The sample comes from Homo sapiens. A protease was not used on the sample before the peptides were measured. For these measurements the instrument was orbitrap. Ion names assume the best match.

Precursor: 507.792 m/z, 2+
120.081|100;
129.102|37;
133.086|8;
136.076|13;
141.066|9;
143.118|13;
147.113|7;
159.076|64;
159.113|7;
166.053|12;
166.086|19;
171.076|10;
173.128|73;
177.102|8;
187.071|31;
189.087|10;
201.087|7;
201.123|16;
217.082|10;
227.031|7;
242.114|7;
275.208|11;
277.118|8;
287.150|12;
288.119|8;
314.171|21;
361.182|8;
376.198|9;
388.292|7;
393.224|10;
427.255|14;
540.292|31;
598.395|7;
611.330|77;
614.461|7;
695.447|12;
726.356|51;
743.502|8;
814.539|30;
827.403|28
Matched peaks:
y1 +F	166.086
a2	177.102
F immonium	120.081
Suggested sequence: FGFAKKIGF - toss-up, 40%
Neutral mass: 1013.569 Da